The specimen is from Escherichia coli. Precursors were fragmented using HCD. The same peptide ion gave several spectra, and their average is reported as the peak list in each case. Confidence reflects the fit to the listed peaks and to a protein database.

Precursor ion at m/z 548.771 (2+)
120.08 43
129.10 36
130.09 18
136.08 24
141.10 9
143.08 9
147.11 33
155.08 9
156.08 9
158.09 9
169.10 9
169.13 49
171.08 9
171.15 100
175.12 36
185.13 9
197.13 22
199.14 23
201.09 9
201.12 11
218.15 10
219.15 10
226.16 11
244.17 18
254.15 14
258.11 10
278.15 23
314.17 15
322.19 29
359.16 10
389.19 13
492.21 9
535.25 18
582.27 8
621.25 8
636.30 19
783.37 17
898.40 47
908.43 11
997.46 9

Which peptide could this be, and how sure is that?
VVDFTGAEMK
Conf.: secure, 99%
Competing matches: none close

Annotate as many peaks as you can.
* 147.11 = y(1)
* 278.15 = y(2)
* 535.25 = y(5)
* 636.30 = y(6)
* 783.37 = y(7)
* 898.40 = y(8)
* 997.46 = y(9)
* 199.14 = b(2)
* 314.17 = b(3)
* 129.10 = y(1)-H2O
* 130.09 = y(1)-NH3
* 389.19 = y(3)-H2O
* 171.15 = a(2)
* 201.09 = internal AE
* 258.11 = internal GAE
* 359.16 = internal TGAE
* 120.08 = imm. F

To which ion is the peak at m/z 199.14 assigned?
The peak at m/z 199.14 comes from b(2), that is, the first 2 residues (VV), charge 1+.

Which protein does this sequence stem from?
Glucans biosynthesis protein G (mdoG, P33136), residues 428 to 437.

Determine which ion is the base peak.
Ion a(2) is the peak at m/z 171.15: the first 2 residues (VV), charge 1+, minus CO.